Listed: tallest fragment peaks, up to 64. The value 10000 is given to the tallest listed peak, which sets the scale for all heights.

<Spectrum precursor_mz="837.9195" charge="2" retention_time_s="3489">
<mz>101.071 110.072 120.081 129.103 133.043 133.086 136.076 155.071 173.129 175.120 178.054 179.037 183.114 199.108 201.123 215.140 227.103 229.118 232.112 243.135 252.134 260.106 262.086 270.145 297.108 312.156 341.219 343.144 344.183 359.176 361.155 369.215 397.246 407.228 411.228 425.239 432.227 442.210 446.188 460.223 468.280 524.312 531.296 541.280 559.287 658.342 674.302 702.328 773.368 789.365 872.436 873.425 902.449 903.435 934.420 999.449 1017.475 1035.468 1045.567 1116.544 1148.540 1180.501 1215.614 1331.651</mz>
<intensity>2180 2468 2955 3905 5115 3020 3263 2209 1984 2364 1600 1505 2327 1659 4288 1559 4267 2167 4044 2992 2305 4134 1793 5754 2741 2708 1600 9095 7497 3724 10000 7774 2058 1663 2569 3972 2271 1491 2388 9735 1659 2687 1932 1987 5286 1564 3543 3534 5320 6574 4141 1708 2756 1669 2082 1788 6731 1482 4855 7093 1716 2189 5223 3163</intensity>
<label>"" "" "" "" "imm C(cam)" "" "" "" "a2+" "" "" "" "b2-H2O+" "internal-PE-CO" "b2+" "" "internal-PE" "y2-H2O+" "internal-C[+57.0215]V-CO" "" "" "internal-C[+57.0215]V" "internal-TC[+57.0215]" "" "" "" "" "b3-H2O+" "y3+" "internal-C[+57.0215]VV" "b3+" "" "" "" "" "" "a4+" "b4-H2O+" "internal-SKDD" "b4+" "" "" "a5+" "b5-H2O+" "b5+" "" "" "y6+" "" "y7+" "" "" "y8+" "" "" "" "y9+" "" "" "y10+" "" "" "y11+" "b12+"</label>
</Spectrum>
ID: VTC[+57.0215]VVVDISKDDPEV (very high, 99%)
PTMs: carbamidomethylation on C3
Molecular formula: C71H119N17O27S
Precursor error: +3.7 ppm
Share of listed intensity explained: 55%
Cleavages seen: 9 of 14
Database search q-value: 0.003
Cleavage: one end was not made by the enzyme

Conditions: Origin (species): Homo sapiens. Experimental condition: strain: SK-MEL-103; material: cells; treatment: bait: empty vector (FLAG-S); extract: tandem affinity purification (anti-FLAG then S-protein). The proteins underwent trypsin digestion. Fragment spectra were generated by HCD and measured on Q Exactive.